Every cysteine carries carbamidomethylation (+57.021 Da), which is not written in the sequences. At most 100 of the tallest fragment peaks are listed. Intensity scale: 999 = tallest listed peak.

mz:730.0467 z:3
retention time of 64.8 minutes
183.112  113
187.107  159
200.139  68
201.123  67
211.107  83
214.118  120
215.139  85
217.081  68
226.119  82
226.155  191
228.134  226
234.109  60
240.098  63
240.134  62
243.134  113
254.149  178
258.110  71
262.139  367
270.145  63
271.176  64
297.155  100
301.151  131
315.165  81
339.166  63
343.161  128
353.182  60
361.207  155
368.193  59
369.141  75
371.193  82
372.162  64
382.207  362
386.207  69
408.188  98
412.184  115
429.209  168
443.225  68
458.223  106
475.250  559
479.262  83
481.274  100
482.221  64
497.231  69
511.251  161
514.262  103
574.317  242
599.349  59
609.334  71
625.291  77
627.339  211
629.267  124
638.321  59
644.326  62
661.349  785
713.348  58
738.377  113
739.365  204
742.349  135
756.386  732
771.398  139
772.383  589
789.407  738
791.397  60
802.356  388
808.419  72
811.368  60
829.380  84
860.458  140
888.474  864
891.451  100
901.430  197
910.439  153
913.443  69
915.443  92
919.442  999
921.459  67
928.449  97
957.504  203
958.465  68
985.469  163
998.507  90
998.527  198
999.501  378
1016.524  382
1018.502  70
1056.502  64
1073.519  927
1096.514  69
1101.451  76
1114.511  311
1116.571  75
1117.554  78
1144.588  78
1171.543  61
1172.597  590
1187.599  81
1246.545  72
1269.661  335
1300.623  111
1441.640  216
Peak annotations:
y2+ 262.139
y3+ 361.207
y4+ 475.250
y5+ 574.317
y6+ 661.349
y7+ 789.407
y8+ 888.474
y12+ 1269.661
b3+ 386.207
b4+ 514.262
b5+ 627.339
b6+ 756.386
b7+ 919.442
b9+ 1073.519
b10+ 1172.597
y4-NH3+ 458.223
y6-NH3+ 644.326
y7-H2O+ 771.398
y7-NH3+ 772.383
y9-H2O+ 998.527
y9-NH3+ 999.501
b2-NH3+ 240.134
b3-H2O+ 368.193
b4-NH3+ 497.231
b5-H2O+ 609.334
b6-H2O+ 738.377
b6-NH3+ 739.365
b7-H2O+ 901.430
b9-NH3+ 1056.502
a5+ 599.349
a7+ 891.451
a10+ 1144.588
internal-SV 187.107
internal-VQ-CO 200.139
internal-VN 214.118
internal-LE-CO 215.139
internal-VQ 228.134
internal-LE 243.134
internal-PGV 254.149
internal-VQS-H2O 297.155
internal-SVN 301.151
internal-VQS 315.165
internal-EQL-H2O 353.182
internal-EQL 371.193
internal-PGVQ 382.207
internal-QSVN 429.209
internal-QVQS 443.225
internal-PGVQV 481.274
Proposed peptides:
* KQEQLEYPGVQVQSVNVDK (confidence 99%)
Mods: none
Elemental formula: C95H154N26O33
Calculated monoisotopic mass: 2187.1172 Da
Precursor error: +0.5 ppm
Matched intensity: 69%
Backbone bonds with an ion: 14 of 18
Precursor neutral mass: 2187.118 Da
Cleavage: one end was not made by the enzyme
Order not fixed by the main ion series: K1-E3, P8-G9, D18-K19

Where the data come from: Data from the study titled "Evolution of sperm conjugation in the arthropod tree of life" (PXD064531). The sample: organism: Cuerna striata; material: spermatostyles (pooled from several males); extract: SDS-PAGE gel slice, in-gel tryptic digest; fraction: gel slice 2. The proteins were cleaved with trypsin. Acquisition was done on Orbitrap Fusion Lumos.